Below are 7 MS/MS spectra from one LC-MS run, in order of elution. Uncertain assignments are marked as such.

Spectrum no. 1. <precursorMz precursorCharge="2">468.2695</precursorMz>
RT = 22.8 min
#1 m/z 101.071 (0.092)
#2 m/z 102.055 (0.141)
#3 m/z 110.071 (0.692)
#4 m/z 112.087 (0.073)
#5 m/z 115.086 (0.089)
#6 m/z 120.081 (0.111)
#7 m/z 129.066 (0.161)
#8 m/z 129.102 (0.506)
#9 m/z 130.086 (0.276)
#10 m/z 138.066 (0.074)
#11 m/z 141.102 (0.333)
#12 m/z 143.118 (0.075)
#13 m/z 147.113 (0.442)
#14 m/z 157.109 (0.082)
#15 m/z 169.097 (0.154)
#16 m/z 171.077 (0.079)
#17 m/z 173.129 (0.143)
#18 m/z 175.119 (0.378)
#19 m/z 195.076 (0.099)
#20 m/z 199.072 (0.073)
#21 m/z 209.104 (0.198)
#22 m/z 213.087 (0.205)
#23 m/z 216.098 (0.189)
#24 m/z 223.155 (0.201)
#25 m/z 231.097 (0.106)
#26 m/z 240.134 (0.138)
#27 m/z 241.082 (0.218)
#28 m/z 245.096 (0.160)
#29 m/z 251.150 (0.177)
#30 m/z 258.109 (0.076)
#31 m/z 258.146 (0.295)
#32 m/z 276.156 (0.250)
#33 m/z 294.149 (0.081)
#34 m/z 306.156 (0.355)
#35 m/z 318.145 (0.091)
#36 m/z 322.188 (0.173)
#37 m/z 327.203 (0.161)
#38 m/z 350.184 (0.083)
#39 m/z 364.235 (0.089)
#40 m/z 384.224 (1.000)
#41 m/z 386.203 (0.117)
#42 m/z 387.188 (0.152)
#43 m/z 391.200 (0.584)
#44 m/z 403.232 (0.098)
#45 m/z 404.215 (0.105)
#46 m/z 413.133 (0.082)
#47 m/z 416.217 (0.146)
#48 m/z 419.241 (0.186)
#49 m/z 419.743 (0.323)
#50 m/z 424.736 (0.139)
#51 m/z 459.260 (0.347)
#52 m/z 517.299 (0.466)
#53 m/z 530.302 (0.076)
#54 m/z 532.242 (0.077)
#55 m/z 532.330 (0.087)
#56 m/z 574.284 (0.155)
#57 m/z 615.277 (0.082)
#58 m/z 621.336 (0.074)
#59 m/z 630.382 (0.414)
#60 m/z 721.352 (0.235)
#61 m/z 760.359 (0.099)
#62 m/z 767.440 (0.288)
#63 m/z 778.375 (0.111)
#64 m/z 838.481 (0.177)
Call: PAHILQEK
Confidence: 90%
PTMs: none
Calculated mass: 934.5236 Da
Mass error: +0.9 ppm
Annotation: y1 at 147.113, y2 at 276.156, y3 at 404.215, y4 at 517.299, y5 at 630.382, y6 at 767.440, y6^2 at 384.224, y7 at 838.481, y7^2 at 419.743, b2 at 169.097, b3 at 306.156, b4 at 419.241, b5 at 532.330, y1-H2O at 129.102, y1-NH3 at 130.086, y2-H2O at 258.146, y3-H2O at 386.203, y3-NH3 at 387.188, a2 at 141.102, prec-H2O^2 at 459.260, internal AH at 209.104, internal HI-CO at 223.155, internal HI at 251.150, internal QE at 258.109, internal AHI at 322.188, internal HIL at 364.235, imm Q at 101.071, imm E at 102.055, imm H at 110.071

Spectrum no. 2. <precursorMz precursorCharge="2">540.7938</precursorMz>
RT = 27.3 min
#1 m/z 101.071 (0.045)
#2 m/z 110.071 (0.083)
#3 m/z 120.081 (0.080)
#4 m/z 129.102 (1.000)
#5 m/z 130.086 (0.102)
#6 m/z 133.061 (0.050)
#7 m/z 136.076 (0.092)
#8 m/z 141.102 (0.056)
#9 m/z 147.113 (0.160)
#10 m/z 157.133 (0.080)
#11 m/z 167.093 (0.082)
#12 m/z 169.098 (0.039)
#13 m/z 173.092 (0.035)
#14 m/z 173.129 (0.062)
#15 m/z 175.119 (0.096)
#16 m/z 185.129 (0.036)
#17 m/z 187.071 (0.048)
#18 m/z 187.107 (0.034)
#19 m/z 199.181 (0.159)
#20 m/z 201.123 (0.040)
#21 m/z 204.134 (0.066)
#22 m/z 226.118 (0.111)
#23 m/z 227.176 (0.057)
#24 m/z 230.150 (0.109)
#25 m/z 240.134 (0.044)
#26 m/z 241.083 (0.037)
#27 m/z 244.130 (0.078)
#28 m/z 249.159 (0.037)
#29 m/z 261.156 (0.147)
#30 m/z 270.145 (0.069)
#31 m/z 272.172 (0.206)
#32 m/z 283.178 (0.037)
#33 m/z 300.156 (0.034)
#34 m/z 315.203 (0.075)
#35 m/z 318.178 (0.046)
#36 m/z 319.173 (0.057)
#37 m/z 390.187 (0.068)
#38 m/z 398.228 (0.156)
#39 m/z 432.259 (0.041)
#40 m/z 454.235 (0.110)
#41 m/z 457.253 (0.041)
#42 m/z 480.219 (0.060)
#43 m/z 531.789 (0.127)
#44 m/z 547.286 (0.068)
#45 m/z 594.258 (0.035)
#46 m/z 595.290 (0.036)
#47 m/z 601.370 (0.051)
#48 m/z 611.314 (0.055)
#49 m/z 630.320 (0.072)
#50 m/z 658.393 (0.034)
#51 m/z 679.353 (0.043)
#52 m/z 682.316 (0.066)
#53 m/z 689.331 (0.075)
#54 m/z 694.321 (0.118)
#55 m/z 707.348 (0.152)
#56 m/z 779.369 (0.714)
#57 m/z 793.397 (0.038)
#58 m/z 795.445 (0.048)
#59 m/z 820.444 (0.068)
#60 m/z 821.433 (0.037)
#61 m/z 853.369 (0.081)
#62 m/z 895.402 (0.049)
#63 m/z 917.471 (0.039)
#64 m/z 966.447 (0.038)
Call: none found

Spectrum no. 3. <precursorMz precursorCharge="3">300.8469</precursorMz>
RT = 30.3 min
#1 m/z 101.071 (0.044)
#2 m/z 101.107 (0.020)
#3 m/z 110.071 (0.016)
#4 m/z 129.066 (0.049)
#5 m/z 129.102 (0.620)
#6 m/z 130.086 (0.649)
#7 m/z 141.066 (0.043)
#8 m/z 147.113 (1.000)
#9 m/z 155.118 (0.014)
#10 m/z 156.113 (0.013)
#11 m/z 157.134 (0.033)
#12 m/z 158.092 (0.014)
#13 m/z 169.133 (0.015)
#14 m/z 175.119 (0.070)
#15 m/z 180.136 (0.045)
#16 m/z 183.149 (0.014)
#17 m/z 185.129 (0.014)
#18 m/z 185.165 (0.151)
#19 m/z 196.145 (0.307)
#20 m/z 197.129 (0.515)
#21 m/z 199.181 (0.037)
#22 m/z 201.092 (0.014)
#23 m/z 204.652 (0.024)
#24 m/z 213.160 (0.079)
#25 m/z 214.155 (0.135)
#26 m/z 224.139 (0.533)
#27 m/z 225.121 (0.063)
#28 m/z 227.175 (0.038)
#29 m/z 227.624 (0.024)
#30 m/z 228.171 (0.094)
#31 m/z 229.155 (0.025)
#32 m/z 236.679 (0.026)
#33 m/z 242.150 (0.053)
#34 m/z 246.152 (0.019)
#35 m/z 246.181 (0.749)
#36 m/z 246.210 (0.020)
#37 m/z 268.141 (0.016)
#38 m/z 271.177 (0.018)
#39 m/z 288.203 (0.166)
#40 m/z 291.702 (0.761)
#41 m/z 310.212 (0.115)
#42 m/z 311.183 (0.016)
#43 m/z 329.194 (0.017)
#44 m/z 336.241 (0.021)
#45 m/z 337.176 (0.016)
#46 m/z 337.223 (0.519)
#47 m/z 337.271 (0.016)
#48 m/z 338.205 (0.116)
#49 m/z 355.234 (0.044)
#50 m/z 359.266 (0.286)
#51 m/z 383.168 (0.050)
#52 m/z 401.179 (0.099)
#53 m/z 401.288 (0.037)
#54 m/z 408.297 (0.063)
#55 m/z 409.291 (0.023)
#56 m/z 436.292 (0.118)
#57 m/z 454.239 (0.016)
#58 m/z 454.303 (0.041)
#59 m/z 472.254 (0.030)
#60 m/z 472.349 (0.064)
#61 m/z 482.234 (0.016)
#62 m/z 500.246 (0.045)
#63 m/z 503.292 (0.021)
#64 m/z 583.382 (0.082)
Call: unidentified

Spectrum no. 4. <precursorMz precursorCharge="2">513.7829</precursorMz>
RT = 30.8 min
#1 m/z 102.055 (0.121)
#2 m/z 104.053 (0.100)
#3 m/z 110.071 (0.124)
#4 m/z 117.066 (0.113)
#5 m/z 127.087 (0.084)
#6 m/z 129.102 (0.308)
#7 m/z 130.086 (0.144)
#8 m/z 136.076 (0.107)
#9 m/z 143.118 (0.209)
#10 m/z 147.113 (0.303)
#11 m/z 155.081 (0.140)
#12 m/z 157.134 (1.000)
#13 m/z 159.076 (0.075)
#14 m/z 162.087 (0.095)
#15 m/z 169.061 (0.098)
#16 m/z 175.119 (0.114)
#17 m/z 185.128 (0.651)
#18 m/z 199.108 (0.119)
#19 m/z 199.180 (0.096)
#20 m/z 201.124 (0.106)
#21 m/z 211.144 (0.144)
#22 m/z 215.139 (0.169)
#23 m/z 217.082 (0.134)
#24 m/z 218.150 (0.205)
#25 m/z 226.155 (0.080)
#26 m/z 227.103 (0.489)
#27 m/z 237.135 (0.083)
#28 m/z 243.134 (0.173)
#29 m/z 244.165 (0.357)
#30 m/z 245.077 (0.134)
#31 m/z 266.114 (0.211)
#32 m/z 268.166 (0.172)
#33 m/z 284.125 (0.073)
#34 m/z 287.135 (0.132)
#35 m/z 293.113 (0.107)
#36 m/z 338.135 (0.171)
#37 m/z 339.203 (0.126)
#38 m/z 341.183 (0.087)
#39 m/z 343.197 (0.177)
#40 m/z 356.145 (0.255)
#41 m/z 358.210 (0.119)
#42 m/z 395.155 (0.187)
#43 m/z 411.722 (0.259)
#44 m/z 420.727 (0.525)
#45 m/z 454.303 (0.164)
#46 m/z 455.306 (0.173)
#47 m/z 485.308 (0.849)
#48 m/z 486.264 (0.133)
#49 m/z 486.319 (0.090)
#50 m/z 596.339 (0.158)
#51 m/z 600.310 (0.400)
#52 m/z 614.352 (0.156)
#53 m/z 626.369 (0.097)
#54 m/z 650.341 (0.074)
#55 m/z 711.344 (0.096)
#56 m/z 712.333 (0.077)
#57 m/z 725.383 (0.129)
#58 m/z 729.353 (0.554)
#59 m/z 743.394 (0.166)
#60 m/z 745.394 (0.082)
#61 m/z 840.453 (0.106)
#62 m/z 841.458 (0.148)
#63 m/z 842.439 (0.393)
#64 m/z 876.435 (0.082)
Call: none found

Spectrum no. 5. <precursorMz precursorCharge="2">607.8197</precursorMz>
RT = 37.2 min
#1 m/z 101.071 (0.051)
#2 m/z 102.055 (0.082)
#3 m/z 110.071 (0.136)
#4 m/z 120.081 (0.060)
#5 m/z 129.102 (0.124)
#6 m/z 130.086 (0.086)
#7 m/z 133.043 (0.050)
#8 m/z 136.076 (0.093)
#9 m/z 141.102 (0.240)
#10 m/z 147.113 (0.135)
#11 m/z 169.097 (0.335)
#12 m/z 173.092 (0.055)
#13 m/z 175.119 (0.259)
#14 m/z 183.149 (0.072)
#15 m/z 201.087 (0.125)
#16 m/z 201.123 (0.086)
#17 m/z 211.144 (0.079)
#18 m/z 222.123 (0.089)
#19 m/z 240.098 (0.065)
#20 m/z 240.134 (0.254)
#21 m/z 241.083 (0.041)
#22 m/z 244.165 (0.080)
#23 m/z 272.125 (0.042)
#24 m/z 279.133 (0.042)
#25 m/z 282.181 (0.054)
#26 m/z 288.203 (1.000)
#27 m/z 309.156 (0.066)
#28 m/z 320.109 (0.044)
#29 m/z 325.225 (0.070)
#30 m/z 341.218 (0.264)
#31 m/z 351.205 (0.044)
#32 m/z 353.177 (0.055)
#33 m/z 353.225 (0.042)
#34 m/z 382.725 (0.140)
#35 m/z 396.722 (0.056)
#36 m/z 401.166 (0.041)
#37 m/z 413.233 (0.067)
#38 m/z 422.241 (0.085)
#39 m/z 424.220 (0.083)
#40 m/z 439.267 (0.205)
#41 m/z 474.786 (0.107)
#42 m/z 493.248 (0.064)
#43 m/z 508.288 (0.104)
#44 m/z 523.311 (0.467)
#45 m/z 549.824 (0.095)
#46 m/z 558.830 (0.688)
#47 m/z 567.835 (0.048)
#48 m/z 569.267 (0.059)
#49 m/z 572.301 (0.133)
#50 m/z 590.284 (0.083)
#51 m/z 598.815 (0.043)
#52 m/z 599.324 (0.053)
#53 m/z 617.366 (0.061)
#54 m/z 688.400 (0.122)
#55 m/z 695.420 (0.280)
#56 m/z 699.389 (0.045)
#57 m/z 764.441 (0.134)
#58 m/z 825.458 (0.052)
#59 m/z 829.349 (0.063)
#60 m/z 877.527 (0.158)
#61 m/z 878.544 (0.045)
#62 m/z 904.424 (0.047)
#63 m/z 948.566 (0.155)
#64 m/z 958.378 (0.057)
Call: no peptide assigned

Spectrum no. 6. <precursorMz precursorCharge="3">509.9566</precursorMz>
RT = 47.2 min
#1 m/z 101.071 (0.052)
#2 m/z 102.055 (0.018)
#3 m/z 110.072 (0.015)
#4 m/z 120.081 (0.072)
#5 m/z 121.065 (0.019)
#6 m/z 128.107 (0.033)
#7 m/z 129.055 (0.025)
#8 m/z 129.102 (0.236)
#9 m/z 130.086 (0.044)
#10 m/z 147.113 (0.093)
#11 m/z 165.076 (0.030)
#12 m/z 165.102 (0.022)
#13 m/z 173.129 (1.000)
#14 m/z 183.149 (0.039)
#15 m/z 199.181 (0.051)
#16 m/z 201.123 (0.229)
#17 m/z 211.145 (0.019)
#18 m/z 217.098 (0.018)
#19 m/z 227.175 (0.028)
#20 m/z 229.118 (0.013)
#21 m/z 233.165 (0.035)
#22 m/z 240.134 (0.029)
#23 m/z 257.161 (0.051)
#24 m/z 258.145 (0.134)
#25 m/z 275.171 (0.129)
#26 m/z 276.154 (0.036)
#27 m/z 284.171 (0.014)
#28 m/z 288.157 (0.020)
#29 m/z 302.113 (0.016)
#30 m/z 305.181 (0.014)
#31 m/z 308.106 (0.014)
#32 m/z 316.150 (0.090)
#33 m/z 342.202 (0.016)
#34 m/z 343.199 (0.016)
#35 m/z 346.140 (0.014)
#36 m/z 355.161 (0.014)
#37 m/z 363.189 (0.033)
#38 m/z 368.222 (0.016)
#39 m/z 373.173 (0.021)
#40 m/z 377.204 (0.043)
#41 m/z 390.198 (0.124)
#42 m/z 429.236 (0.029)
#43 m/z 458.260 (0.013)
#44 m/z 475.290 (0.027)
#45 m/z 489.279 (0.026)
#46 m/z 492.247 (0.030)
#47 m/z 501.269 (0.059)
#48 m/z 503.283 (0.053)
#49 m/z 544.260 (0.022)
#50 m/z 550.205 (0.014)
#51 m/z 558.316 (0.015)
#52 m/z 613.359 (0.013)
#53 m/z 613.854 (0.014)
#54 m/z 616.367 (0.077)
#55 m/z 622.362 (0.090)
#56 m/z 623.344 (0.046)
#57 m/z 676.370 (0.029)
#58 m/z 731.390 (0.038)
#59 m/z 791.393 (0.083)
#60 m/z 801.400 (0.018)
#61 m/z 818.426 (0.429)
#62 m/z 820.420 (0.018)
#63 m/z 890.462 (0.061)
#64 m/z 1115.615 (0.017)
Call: unassigned
Seems to contain ions of: TVSDLIDQK (2+), giving y1 at 147.113, b2 at 201.123, y2 at 275.171, b3 at 288.157, y3 at 390.198, y4 at 503.283, y5 at 616.367, y6 at 731.390, y7 at 818.426

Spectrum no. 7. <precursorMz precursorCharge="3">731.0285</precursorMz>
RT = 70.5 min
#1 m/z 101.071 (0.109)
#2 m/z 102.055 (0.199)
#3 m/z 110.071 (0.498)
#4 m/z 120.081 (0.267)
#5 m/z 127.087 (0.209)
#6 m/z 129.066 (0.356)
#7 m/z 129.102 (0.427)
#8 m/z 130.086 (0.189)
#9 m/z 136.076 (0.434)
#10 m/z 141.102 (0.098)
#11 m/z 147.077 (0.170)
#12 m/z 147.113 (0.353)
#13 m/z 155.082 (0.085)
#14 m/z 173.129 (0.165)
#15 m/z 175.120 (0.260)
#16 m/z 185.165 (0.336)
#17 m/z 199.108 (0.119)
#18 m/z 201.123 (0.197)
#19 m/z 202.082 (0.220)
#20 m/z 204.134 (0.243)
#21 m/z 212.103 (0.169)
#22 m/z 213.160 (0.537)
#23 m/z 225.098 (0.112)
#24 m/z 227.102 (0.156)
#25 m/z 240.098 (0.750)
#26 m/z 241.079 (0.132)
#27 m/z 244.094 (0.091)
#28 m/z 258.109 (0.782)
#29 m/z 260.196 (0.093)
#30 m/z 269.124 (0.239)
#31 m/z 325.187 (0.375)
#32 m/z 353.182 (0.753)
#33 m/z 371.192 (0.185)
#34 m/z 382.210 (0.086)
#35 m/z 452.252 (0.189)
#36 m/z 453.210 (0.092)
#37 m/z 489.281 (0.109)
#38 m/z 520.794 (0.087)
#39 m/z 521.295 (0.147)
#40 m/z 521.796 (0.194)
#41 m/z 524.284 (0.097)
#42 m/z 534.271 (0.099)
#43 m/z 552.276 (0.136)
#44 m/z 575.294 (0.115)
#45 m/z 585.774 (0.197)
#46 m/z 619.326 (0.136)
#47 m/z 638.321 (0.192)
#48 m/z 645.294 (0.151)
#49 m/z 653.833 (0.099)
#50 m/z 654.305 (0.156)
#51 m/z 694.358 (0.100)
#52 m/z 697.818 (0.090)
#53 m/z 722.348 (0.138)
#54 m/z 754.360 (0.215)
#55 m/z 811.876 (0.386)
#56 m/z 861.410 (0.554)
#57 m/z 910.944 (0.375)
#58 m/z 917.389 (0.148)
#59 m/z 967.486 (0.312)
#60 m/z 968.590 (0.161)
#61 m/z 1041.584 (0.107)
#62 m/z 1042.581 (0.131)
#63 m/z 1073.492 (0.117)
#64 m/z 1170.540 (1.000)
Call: unidentified

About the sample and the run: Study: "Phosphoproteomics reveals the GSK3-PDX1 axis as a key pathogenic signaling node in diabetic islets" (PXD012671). Species listed for the study: Homo sapiens and Mus musculus. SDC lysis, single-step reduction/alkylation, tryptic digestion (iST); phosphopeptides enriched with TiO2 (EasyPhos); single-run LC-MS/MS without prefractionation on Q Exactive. Cleaved with trypsin. MS2 spectra: HCD, acquired on Q Exactive.